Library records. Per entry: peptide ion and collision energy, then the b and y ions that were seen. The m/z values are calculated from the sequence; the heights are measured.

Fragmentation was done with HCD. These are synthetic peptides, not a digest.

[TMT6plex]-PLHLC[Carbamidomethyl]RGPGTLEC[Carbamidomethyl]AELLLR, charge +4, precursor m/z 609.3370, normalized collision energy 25
175.119	2	y1
257.689	1	y4 2+
288.203	3	y2
289.187	1	b3 2+
322.211	1	y5 2+
345.729	1	b4 2+
357.729	1	y6 2+
401.287	4	y3
437.744	4	y7 2+
440.247	1	b10 3+
440.307	1	b2
477.941	4	b11 3+
502.266	1	y8 2+
503.795	1	b6 2+
514.371	7	y4
520.955	15	b12 3+
574.299	9	b13 3+
577.366	1	b3
597.978	5	b14 3+
609.332	100	y10 2+
640.992	7	b15 3+
643.414	9	y5
659.866	4	b10 2+
678.687	2	b16 3+
714.451	9	y6
716.408	7	b11 2+
780.930	10	b12 2+
860.945	3	b13 2+
872.945	1	y15 2+
874.482	8	y7
896.463	3	b14 2+
929.487	1	y16 2+
960.985	3	b15 2+
1003.524	3	y8
1017.527	1	b16 2+

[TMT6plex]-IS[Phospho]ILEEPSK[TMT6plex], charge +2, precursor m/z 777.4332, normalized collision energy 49
343.254	79	b1
376.276	64	y1
463.308	24	y2
510.253	3	b2
560.361	100	y3
689.403	11	y4
818.446	6	y5
931.530	5	y6

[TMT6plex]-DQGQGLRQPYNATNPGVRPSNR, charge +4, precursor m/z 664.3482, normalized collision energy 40
175.119	100	y1
237.127	6	y4 2+
345.197	45	b1
393.222	17	y7 2+
441.749	27	y8 2+
473.247	70	y4
492.775	32	b7 2+
498.770	8	y9 2+
530.277	18	b3
549.294	12	y10 2+
556.804	47	b8 2+
584.813	6	y11 2+
605.331	8	b9 2+
629.348	6	y5
641.834	17	y12 2+
658.336	20	b4
666.352	5	y18 3+
686.862	21	b10 2+
715.357	33	b5
723.366	12	y13 2+
728.046	9	y20 3+
743.884	47	b11 2+
770.732	20	y21 3+
771.892	38	y14 2+
779.402	18	b12 2+
827.425	20	b21 3+
828.441	33	b6
829.926	12	b13 2+
835.922	6	y15 2+
886.948	17	b14 2+

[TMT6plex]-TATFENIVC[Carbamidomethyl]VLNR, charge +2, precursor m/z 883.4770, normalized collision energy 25
175.119	72	y1
289.162	23	y2
331.218	92	b1
402.255	100	b2
501.314	18	y4
503.303	62	b3
650.371	36	b4
661.345	38	y5
682.853	5	y11 2+
760.413	41	y6
779.414	62	b5
873.497	15	y7
893.457	26	b6
987.540	51	y8
1006.541	49	b7
1105.609	46	b8
1116.583	28	y9
1263.651	36	y10
1265.640	21	b9
1364.708	54	b10
1435.736	38	y12
1591.835	13	b12

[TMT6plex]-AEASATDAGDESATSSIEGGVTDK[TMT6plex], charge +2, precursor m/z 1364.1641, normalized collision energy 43
301.207	48	b1
376.276	100	y1
430.250	90	b2
491.303	20	y2
501.287	41	b3
588.319	63	b4
592.350	30	y3
659.356	31	b5
691.419	6	y4
748.440	10	y5
760.404	10	b6
805.462	30	y6
875.431	63	b7
934.504	11	y7
1003.489	8	b9
1047.588	6	y8
1118.516	26	b10

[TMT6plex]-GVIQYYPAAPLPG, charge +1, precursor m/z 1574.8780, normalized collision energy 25
173.092	3	y2
383.229	5	y4
386.260	4	b2
454.266	1	y5
499.344	7	b3
622.356	13	y7
627.403	13	b4
785.419	8	y8
790.466	33	b5
948.483	1	y9
953.529	100	b6
1050.582	3	b7
1076.541	1	y10
1121.619	20	b8
1192.656	75	b9
1289.709	1	b10
1402.793	21	b11

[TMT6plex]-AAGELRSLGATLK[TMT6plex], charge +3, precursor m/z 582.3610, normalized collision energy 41
301.207	28	b1
372.244	18	b2
376.276	71	y1
414.250	25	b6 2+
429.266	21	b3
457.766	7	b7 2+
489.360	34	y2
537.845	4	y8 2+
542.819	6	b9 2+
558.308	100	b4
590.407	34	y3
594.387	80	y9 2+
628.862	12	b11 2+
661.445	16	y4
671.393	24	b5
685.404	6	b12 2+
687.419	7	y11 2+
718.466	49	y5
722.938	16	y12 2+
831.550	16	y6
918.582	22	y7